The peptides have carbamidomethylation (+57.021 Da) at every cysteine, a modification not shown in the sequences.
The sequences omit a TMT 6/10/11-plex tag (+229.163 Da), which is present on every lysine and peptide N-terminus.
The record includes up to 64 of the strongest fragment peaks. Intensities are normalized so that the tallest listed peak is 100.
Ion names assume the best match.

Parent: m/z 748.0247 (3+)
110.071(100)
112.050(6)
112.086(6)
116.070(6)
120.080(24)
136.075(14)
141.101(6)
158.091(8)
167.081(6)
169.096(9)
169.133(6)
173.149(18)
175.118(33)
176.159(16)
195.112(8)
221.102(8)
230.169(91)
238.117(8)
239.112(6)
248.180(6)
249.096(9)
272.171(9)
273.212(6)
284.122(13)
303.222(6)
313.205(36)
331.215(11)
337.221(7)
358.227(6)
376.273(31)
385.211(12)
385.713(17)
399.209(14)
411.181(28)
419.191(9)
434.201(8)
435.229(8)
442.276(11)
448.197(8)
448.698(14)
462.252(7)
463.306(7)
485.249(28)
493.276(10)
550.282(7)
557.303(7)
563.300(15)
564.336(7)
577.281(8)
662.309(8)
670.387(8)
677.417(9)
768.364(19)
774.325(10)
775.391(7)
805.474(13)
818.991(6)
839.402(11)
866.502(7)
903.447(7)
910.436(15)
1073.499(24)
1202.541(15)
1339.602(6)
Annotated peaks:
175.118	y1 +R
485.249	y3 +YF
768.364	y6 +PAD
839.402	y7 +A
910.436	y8 +A
1073.499	y9 +Y
1202.541	y10 +E
1339.602	y11 +H
411.181	b1 +T(ph)
662.309	b4 +PPG
775.391	b5 +L
903.447	b6 +Q
158.091	y1-NH3
564.336	b4-H3PO4
677.417	b5-H3PO4
805.474	b6-H3PO4
141.101	int(AP-CO)
169.096	int(AP)
195.112	int(PP)
284.122	int(PAD)
493.276	int(PPGLQ)
110.071	imm. H
112.086	imm. R-NH3
120.080	imm. F
136.075	imm. Y
230.169	tag ion
First choice: T(ph)PPGLQHEYAAPADYFR
Confidence: 0.99
Elemental formula: C97[13C]4H146N24[15N]O31P | Precursor mass error: +2.9 ppm | Matched intensity: 57% | Bonds covered: 11 of 16 | From protein: Nucleoporin p58/p45 (NUP58, Q9BVL2) | Species: Homo sapiens | Neutral mass: 2241.052 Da | Residues whose order the peaks leave open: P2-G4, P12-D14, Y15-F16

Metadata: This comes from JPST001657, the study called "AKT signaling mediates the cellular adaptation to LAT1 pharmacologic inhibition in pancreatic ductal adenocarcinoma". Source species: Homo sapiens. The protease used was trypsin. The peptides were measured on Q Exactive.